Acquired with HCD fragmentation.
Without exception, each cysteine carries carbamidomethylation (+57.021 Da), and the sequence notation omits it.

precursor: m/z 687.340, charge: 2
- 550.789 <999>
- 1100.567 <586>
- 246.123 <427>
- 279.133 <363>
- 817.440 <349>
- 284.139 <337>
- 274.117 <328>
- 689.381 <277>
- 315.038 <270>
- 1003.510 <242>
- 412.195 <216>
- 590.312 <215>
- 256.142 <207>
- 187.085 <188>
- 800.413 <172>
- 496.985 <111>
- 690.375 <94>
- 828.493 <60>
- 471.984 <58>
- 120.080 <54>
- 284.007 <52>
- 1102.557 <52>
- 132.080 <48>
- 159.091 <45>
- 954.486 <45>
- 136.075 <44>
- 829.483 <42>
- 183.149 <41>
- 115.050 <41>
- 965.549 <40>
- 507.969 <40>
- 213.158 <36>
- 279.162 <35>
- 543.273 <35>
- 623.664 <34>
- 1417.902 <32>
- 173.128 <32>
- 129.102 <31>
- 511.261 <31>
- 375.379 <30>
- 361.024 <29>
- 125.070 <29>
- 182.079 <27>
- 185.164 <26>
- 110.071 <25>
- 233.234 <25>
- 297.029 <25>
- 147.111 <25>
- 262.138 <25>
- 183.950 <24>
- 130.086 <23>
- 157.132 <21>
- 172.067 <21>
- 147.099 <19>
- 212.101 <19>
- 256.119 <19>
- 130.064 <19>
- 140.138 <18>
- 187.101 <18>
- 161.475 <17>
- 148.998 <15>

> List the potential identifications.
#1 SWPWQVSLQDK, probability 0.90

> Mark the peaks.
| m/z | ion |
|---|---|
| 147.111 | y1 |
| 262.138 | y2 |
| 590.312 | y5 |
| 689.381 | y6 |
| 817.440 | y7 |
| 1003.510 | y8 |
| 1100.567 | y9 |
| 550.789 | y9^2 |
| 274.117 | b2 |
| 129.102 | y1-18 |
| 130.086 | y1-17 |
| 800.413 | y7-17 |
| 246.123 | a2 |
| 256.142 | int WP-28 |
| 284.139 | int WP |
| 412.195 | int PWQ |
| 511.261 | int PWQV |
| 159.091 | imm W |